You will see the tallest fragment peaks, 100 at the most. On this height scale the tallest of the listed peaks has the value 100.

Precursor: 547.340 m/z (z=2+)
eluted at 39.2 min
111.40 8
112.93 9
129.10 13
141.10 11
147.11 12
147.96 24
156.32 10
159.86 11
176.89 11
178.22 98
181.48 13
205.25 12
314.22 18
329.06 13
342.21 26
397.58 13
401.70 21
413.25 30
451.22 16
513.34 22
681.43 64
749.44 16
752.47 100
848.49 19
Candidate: K(gg)VAPAPAVVK
Probability correct: 99%
Elemental formula: C50H88N14O13; Calculated mass: 1092.6655 Da; Matched intensity: 54%; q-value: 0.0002; Protein: Large ribosomal subunit protein eL8 (RPL7A, P62424); Position in protein: 11-20; Species: Homo sapiens; Measured neutral mass: 1092.665 Da; Stretches of unproven order: K1-V2, P4-A5, P6-A7
Ions assigned:
  129.10 y(1)-H2O
  147.11 y(1)
  314.22 a(2)
  342.21 b(2)
  413.25 b(3)
  513.34 y(5)
  681.43 y(7)
  749.44 b(7)
  752.47 y(8)
  848.49 b(8)

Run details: Sample source (organism): Homo sapiens. Sample details: strain: HEK293T; material: cells; extract: K-ε-GG ubiquitin remnant peptide enrichment. The enzyme used for digestion was trypsin. Acquired on Orbitrap Fusion Lumos with HCD.